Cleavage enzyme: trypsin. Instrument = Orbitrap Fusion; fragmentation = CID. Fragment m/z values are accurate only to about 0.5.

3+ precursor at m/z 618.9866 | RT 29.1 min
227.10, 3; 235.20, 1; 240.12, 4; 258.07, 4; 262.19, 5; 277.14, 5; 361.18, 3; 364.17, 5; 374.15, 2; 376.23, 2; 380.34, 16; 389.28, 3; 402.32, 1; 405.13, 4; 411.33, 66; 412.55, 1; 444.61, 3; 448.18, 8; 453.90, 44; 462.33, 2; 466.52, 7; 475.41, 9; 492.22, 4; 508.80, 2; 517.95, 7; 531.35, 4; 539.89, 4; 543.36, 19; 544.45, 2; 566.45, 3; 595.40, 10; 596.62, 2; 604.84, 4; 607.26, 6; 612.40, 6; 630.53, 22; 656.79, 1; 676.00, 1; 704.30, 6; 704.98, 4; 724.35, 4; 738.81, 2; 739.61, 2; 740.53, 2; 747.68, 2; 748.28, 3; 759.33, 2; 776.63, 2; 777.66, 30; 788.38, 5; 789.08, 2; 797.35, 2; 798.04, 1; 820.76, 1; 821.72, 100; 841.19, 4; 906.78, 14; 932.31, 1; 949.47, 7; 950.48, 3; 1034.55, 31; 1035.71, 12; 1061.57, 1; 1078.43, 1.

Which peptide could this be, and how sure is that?
(tmt)-DVVSFEQPEFSVSR
ID confidence: confident

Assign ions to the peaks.
y(2): 262.19
y(3): 361.18
y(4): 448.18
y(5): 595.40
y(6): 724.35
y(7): 821.72
y(7)++: 411.33
y(8): 949.47
y(8)++: 475.41
y(9)++: 539.89
b(3): 543.36
b(4): 630.53
b(5): 777.66
b(6): 906.78
b(6)++: 453.90
b(7): 1034.55
b(7)++: 517.95
b(8)++: 566.45
b(13)++: 841.19
b(4)-H2O: 612.40
b(3) M+1: 544.45
y(8) M+1: 950.48
b(7) M+1: 1035.71